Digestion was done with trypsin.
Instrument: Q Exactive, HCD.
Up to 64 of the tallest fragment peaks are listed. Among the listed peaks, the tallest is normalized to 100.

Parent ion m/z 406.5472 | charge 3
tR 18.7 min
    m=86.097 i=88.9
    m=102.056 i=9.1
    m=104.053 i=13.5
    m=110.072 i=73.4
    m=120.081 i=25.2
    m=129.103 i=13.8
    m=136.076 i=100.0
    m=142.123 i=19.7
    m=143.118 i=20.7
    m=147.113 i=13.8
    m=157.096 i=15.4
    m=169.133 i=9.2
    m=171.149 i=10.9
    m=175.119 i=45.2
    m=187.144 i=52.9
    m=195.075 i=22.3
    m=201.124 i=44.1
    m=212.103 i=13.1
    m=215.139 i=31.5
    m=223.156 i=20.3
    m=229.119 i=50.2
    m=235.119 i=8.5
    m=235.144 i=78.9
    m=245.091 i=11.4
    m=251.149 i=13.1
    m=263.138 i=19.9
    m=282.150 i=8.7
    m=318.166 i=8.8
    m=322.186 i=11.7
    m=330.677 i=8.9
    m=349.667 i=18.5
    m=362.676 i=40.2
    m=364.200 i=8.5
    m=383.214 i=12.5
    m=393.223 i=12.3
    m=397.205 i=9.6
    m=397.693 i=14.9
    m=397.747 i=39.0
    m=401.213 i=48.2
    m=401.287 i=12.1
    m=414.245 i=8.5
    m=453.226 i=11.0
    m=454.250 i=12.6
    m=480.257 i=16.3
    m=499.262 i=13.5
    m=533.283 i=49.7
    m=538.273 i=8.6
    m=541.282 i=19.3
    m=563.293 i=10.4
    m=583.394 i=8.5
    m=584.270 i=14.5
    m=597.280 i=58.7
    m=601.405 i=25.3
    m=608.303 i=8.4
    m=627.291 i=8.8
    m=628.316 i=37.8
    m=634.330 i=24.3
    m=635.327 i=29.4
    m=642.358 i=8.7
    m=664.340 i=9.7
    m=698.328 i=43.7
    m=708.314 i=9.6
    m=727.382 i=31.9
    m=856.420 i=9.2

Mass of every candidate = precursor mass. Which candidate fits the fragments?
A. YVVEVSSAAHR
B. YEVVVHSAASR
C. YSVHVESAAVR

Selected: A, YVVEVSSAAHR.

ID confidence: firm, 99%
Peak annotations:
m/z 175.12: y1
m/z 383.21: y3
m/z 454.25: y4
m/z 541.28: y5
m/z 628.32: y6
m/z 727.38: y7
m/z 856.42: y8
m/z 263.14: b2
m/z 235.14: a2
m/z 102.06: imm(E)
m/z 110.07: imm(H)
m/z 136.08: imm(Y)
Likely interfering peptide: HLAMMPHPER (3+, m/z 406.87): b2 251.15, b3 322.19, y3 401.21, b4 453.23, y4 538.27, b5 584.27, y5 635.33